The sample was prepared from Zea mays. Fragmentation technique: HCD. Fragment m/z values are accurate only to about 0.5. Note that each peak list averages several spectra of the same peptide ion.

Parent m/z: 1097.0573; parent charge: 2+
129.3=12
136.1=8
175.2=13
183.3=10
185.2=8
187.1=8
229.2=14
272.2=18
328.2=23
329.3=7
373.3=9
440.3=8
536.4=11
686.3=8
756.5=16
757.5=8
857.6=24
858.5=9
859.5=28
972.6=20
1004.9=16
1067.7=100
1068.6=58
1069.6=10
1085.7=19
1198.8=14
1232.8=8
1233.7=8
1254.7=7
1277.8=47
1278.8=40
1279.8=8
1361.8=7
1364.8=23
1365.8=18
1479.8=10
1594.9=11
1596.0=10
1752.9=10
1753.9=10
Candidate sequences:
- LDVLGTDDSPIPITGYYTPR	confident, 99%
Mods: none
Elemental formula: C99H153N23O33
Calculated monoisotopic mass: 2192.1001 Da
Cleavages seen: 14 of 19
Residues the ladder does not order: L1-D2, G5-T6, P10-I11, P12-I13, G15-Y16
Peak labels: 1067.7 = y9, 1068.6 = y9 13C, 1277.8 = y11, 1278.8 = y11 13C, 857.6 = y7, 328.2 = b3, 1364.8 = y12, 272.2 = y2, 1365.8 = y12 13C, 756.5 = y6, 229.2 = b2, 175.2 = y1, 536.4 = y4, 1594.9 = y14, 1753.9 = y16 13C, 1596.0 = y14 13C, 1479.8 = y13, 1752.9 = y16, 858.5 = y7 13C, 373.3 = y3, 757.5 = y6 13C, 136.1 = imm(Y), 686.3 = a7